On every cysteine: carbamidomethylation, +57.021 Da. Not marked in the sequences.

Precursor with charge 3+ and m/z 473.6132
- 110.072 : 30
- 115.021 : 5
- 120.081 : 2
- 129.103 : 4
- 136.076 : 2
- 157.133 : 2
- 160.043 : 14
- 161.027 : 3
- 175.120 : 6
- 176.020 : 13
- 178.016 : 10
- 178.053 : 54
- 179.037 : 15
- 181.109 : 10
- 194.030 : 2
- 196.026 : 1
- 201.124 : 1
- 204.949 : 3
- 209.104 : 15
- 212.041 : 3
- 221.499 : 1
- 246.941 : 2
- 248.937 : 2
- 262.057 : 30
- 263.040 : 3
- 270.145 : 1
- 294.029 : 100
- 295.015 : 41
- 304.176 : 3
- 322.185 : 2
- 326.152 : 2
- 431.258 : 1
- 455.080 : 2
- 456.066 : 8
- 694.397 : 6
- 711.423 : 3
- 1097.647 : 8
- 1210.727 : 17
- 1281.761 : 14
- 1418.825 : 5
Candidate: HAISTVVPSRPVR [fairly confident]
Mods: none | Molecular formula: C62H107N21O17 | Monoisotopic mass: 1417.8154 Da | Mass error: +1.7 ppm | Bonds covered: 5 of 12 | Measured neutral mass: 1417.818 Da | Order not fixed by the main ion series: S4-V7, P8-V12
Marked peaks:
  110.072 immonium H
  175.120 y1
  181.109 a2
  209.104 b2
  304.176 b3-H2O
  322.185 b3
  694.397 y6-NH3
  711.423 y6
  1097.647 y10
  1210.727 y11
  1281.761 y12
  1418.825 prec

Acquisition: The protein sample was treated with trypsin for digestion. Which instrument? Orbitrap Fusion. Multiply charged fragments may be listed at their singly charged m/z, since the data were charge-deconvoluted.